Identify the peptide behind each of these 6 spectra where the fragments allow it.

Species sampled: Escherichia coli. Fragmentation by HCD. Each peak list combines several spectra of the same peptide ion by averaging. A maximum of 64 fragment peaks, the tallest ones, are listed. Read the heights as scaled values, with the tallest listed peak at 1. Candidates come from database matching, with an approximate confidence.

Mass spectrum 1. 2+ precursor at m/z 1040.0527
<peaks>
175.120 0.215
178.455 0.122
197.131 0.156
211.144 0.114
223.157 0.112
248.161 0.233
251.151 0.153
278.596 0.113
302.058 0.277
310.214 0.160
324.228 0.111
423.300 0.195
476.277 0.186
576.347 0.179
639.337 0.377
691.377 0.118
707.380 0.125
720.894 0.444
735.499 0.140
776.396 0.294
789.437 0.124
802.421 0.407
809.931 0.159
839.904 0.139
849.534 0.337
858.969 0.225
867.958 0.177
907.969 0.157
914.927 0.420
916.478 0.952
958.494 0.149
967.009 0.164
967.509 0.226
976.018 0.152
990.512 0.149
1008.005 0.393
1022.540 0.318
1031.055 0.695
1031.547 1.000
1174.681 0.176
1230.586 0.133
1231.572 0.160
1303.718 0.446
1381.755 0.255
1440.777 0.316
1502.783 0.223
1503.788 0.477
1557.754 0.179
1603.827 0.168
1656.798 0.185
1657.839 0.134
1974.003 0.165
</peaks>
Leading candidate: VPLIVGRNPNNEHYLDTK
Confidence: firm, 99%
Bond coverage: 14 of 17
Annotation: 197.131 (b2), 211.144 (int PL), 248.161 (y2), 310.214 (b3), 324.228 (int PLI), 423.300 (b4), 476.277 (y4), 639.337 (y5), 720.894 (b13 2+), 735.499 (b7), 776.396 (y6), 802.421 (b14 2+), 849.534 (b8), 858.969 (b15 2+), 907.969 (b16-NH3 2+), 916.478 (b16 2+), 958.494 (b17-NH3 2+), 967.009 (b17 2+), 967.509 (b17 2+ 13C), 990.512 (y17 2+), 1031.055 (prec-H2O 2+), 1031.547 (prec-NH3 2+), 1174.681 (b11), 1230.586 (y10), 1231.572 (y10 13C), 1303.718 (b12), 1440.777 (b13), 1557.754 (y13), 1603.827 (b14), 1656.798 (y14)

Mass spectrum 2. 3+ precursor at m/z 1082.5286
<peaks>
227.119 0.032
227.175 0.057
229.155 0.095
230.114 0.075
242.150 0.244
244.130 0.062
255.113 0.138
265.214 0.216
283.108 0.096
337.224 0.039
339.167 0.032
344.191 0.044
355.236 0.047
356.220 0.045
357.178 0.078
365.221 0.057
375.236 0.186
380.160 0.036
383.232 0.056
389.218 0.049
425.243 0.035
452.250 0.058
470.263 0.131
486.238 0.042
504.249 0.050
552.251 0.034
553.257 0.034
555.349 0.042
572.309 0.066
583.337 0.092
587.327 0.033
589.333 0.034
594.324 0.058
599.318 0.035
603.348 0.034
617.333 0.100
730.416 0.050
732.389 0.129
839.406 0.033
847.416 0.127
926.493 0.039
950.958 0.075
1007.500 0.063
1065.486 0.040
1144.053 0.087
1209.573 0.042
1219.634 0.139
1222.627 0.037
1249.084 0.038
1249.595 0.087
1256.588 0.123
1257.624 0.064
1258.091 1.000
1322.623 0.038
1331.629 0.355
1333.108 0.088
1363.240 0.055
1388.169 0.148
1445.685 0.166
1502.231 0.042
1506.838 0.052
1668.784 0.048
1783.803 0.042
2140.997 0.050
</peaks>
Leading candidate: GALLDLFPMGSELPYR[Deamidated]LDFFDDEIDSLR
Confidence: good, 90%
Bond coverage: 10 of 27
Annotation: 242.150 (b3), 337.224 (b4-H2O), 355.236 (b4), 375.236 (y3), 452.250 (b5-H2O), 470.263 (b5), 555.349 (a6), 583.337 (b6), 603.348 (y5), 730.416 (b7), 732.389 (y6), 847.416 (y7), 1249.084 (b22-NH3 2+), 1249.595 (y21-H2O 2+), 1256.588 (y10), 1257.624 (b22 2+)

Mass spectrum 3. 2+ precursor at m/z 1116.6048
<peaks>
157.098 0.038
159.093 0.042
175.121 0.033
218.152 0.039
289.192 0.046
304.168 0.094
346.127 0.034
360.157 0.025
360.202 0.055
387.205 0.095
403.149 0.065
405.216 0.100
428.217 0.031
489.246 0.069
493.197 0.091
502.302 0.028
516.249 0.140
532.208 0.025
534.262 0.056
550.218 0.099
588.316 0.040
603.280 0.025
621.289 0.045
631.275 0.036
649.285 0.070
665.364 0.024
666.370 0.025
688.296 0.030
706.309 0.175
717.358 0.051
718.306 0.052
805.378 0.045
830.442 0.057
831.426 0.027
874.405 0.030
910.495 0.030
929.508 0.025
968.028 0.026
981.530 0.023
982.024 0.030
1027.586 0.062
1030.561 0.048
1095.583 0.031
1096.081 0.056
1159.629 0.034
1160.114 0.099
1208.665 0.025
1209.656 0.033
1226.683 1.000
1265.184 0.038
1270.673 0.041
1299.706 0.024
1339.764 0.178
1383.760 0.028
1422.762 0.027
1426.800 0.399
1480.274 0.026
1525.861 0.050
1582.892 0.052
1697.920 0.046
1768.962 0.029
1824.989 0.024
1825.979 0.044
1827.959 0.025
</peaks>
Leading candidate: LIWLEGHLDQPLSLDNVAAK
Confidence: good, 90%
Bond coverage: 7 of 19
Annotation: 159.093 (imm W), 218.152 (y2), 289.192 (y3), 502.302 (y5), 910.495 (y17 2+), 1027.586 (y10), 1270.673 (y12), 1383.760 (y13), 1827.959 (b16-NH3)

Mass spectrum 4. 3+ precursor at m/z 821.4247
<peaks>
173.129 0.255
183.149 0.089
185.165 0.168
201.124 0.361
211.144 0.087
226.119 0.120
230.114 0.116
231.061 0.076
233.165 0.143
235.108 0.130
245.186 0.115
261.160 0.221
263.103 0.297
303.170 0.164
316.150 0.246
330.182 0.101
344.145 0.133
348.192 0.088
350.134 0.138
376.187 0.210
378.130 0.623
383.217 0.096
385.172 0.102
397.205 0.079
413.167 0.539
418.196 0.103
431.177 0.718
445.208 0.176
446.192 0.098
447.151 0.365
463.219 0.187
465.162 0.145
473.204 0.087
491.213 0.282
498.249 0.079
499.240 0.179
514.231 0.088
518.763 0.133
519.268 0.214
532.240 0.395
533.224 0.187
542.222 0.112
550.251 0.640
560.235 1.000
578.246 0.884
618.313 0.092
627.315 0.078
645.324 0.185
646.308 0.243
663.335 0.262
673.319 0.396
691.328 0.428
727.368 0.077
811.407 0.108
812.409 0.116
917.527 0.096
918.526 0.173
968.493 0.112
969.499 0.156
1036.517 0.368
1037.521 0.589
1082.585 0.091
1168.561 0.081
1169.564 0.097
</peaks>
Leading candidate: IVPLADDTILDLM[Oxidation]PQAEIDAHR
Confidence: tentative, 60%
Annotation: 185.165 (a2), 383.217 (y3), 397.205 (y7-H2O 2+), 498.249 (y4), 518.763 (y9 2+), 811.407 (y7), 1036.517 (y9)

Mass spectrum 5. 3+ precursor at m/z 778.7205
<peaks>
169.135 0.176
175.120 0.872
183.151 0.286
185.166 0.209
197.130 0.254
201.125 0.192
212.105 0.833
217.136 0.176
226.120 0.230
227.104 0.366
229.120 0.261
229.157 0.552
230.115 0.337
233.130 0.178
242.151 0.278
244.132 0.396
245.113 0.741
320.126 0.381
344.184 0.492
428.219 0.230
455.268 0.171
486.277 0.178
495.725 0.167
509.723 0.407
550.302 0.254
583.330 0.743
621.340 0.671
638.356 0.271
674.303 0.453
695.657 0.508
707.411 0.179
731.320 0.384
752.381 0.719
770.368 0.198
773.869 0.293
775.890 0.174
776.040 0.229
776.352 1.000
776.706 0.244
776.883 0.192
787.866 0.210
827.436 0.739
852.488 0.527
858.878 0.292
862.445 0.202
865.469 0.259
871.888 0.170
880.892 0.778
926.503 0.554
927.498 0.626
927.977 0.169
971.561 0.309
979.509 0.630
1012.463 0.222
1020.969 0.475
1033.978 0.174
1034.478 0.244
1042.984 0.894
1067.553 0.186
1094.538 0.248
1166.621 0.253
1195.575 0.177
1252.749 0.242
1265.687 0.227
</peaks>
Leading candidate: GTLPNIPGM[Oxidation]ELTDNLMAFVER
Confidence: good, 85%
Bond coverage: 7 of 20
Annotation: 175.120 (y1), 550.302 (y4), 621.340 (y5), 752.381 (y6), 865.469 (y7), 979.509 (y8), 1094.538 (y9)

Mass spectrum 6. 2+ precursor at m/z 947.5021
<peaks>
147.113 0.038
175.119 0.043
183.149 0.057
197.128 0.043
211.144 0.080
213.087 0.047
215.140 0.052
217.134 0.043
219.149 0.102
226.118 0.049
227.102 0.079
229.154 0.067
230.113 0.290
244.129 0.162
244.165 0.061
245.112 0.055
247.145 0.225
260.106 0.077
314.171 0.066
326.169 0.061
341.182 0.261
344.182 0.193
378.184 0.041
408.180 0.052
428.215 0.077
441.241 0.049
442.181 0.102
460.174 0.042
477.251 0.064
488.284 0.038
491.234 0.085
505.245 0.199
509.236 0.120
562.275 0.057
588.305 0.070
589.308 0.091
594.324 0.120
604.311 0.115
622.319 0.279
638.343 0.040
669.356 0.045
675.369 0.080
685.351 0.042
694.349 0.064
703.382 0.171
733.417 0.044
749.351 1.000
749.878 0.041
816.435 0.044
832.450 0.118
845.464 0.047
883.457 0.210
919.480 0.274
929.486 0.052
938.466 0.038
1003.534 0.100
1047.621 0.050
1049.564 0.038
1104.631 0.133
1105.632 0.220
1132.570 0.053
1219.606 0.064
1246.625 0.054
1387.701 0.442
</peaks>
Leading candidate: ALVQHVNAWWAETLQK
Confidence: good, 90%
Bond coverage: 4 of 15
Annotation: 147.113 (y1), 594.324 (b10-H2O 2+), 694.349 (b12-H2O 2+), 703.382 (b12 2+), 816.435 (b8-NH3), 938.466 (prec-H2O 2+), 1132.570 (y9), 1246.625 (y10), 1387.701 (b12-H2O)